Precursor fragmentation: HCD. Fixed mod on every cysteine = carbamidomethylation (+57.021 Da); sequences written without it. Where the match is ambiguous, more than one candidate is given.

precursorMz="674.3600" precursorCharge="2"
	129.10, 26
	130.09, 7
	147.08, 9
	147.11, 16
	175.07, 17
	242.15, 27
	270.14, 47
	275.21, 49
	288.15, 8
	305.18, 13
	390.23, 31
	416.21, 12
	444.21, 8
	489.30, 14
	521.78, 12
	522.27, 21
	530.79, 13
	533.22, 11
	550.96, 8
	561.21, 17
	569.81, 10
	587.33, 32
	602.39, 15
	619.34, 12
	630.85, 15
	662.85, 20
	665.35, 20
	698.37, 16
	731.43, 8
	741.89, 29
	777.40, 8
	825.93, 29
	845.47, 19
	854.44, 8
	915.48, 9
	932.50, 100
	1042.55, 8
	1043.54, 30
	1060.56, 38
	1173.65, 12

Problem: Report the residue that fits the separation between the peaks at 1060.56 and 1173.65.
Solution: The gap comes to 113.09. The residue that fits is leucine or isoleucine (L/I), residue mass 113.08.

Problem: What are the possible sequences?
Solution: SSLQSNELVDKK
Probability correct: 0.99

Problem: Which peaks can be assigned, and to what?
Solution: 147.11: y1, 275.21: y2, 390.23: y3, 489.30: y4, 602.39: y5, 731.43: y6, 845.47: y7, 932.50: y8, 1060.56: y9, 530.79: y9^2, 1173.65: y10, 587.33: y10^2, 630.85: y11^2, 175.07: b2, 288.15: b3, 416.21: b4, 129.10: y1-H2O, 130.09: y1-NH3, 915.48: y8-NH3, 1042.55: y9-H2O, 1043.54: y9-NH3, 521.78: y9-H2O^2, 522.27: y9-NH3^2, 270.14: b3-H2O, 147.08: a2, 665.35: parent-H2O^2, 242.15: internal LQ, 444.21: internal SNEL

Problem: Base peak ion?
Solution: You are looking at y8 at m/z 932.50, which corresponds to the last 8 residues (SNELVDKK), charge 1+.

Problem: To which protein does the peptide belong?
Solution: Zinc finger CCHC domain-containing protein 7 (ZCCHC7, Q8N3Z6), residues 121 to 132.

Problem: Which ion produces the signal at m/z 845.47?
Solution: At m/z 845.47 the ion is y7, which denotes the last 7 residues (NELVDKK), charge 1+.